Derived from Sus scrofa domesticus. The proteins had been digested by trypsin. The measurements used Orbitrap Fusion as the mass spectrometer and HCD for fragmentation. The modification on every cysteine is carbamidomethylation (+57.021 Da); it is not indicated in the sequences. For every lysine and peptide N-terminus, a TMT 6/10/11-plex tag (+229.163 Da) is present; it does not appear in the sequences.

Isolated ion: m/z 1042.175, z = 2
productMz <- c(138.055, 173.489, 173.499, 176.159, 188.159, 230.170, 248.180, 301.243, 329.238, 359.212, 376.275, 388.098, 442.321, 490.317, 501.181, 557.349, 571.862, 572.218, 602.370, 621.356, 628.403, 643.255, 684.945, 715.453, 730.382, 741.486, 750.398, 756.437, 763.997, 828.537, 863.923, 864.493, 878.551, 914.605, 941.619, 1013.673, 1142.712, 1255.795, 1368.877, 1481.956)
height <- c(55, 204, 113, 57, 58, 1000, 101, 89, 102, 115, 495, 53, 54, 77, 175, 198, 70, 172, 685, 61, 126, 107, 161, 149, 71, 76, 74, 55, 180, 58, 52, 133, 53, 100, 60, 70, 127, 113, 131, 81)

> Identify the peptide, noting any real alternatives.
1. VLDKVELLLPEK	99%

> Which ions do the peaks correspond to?
376.28 -> y1 | 602.37 -> y3 | 715.45 -> y4 | 828.54 -> y5 | 941.62 -> y6 | 764.00 -> y9 2+ | 329.24 -> b1 | 442.32 -> b2 | 557.35 -> b3 | 914.61 -> b4 | 1013.67 -> b5 | 1142.71 -> b6 | 571.86 -> b6 2+ | 1255.80 -> b7 | 628.40 -> b7 2+ | 1368.88 -> b8 | 684.95 -> b8 2+ | 1481.96 -> b9 | 741.49 -> b9 2+ | 301.24 -> a1 | 230.17 -> cleaved tag

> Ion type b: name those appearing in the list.
b1, b2, b3, b4, b5, b6, b7, b8 and b9.